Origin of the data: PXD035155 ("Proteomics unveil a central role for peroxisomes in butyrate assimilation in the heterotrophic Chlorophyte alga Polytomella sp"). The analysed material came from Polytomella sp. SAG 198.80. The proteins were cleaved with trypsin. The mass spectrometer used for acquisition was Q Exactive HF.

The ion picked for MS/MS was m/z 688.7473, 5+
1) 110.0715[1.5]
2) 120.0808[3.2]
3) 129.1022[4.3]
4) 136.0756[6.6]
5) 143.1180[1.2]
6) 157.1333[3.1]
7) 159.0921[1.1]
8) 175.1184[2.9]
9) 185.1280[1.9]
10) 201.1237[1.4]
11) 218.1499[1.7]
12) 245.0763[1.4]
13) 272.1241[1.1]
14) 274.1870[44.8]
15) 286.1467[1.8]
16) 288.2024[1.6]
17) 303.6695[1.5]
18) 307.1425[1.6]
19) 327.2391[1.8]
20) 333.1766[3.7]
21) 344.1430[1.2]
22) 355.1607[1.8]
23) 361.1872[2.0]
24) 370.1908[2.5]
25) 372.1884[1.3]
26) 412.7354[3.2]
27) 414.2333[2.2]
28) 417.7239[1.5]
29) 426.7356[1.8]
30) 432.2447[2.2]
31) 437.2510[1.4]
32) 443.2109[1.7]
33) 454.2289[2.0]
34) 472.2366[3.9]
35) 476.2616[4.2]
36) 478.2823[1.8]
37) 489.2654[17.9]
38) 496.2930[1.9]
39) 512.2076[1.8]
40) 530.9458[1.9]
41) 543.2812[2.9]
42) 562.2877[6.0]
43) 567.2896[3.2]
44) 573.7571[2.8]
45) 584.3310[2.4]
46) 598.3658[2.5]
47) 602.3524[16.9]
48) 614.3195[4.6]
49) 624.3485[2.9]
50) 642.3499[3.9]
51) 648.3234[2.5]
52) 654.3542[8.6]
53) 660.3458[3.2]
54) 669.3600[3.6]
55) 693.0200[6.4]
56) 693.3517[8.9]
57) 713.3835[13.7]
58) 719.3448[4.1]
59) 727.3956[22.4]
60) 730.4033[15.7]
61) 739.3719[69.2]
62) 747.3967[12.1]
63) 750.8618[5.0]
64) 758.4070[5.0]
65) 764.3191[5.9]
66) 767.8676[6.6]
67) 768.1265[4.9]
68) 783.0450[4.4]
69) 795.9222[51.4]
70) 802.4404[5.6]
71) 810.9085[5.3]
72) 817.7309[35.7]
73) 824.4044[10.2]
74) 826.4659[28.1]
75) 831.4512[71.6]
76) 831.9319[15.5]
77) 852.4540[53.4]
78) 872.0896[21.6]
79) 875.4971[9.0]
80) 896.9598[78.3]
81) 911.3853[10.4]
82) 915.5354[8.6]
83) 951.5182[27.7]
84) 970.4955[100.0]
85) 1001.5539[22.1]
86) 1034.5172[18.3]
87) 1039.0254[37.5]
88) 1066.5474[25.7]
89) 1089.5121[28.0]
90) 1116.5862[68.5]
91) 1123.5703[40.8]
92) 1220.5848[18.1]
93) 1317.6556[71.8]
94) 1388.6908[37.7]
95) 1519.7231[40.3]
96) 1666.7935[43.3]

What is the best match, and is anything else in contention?
LAGIKDEVYSEGTHFMAPWFERPIIYDVR (very high)

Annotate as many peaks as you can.
970.4955: y15^2, 896.9598: y14^2, 795.9222: y12^2, 274.1870: y2, 1039.0254: y16^2, 817.7309: y20^3, 826.4659: b8, 727.3956: b7, 872.0896: y21^3, 747.3967: y11^2, 824.4044: b15^2, 875.4971: y7, 693.3517: y16^3 iso1, 654.3542: y10^2, 136.0756: imm Y, 693.0200: y16^3, 750.8618: b14^2, 472.2366: internal-KDEV, 120.0808: imm F, 157.1333: a2, 175.1184: y1, 414.2333: internal-GIKD, 530.9458: y12^3, 185.1280: b2, 110.0715: imm H, 245.0763: internal-DE, 372.1884: y3-NH3, 344.1430: internal-DEV, 159.0921: imm W

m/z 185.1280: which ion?
The ion at m/z 185.1280 is b2, corresponding to the first 2 residues (LA), charge 1+.

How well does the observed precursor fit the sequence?
Computed m/z 688.7487, giving -2.0 ppm error.